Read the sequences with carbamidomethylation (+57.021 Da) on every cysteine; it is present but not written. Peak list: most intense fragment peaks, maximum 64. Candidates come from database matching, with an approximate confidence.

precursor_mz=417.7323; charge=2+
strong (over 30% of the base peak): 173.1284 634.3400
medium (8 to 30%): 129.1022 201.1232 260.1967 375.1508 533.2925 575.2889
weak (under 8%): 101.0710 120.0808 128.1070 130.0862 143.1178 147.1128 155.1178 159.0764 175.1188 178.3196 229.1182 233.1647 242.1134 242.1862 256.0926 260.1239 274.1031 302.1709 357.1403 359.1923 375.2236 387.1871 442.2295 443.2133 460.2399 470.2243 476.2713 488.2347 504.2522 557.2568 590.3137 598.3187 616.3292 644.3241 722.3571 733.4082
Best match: TVTGTDLK
Reliability: high, 99%
Elemental formula: C35H63N9O14
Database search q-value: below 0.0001
Measured neutral mass: 833.450 Da
Order not fixed by the main ion series: none
What each peak is: 147.1128 -> y1 +K, 260.1967 -> y2 +L, 375.2236 -> y3 +D, 476.2713 -> y4 +T, 533.2925 -> y5 +G, 634.3400 -> y6 +T, 733.4082 -> y7 +V, 201.1232 -> b2 +TV, 302.1709 -> b3 +T, 359.1923 -> b4 +G, 460.2399 -> b5 +T, 129.1022 -> y1-H2O, 130.0862 -> y1-NH3, 242.1862 -> y2-H2O, 616.3292 -> y6-H2O, 442.2295 -> b5-H2O, 557.2568 -> b6-H2O, 173.1284 -> a2, 159.0764 -> internal-TG, 229.1182 -> internal-DL, 242.1134 -> internal-TGT-H2O, 256.0926 -> internal-GTD-H2O, 260.1239 -> internal-TGT, 274.1031 -> internal-GTD, 375.1508 -> internal-TGTD, 387.1871 -> internal-GTDL

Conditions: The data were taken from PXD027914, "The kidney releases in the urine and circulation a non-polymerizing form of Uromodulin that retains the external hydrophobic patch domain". The study asks whether a non-polymerizing form of uromodulin that keeps the external hydrophobic patch (THP+EHP) exists in urine and serum. Uromodulin was immunoprecipitated from human urine (after removing polymerizing THP) or from serum and digested with trypsin or chymotrypsin to map its C terminus by LC-MS/MS with different fragmentation modes. Experimental condition: organism: Homo sapiens; method: Orbitrap Fusion Lumos, trypsin digest, EThcD. The enzyme used for digestion was trypsin. Fragmentation mode: HCD.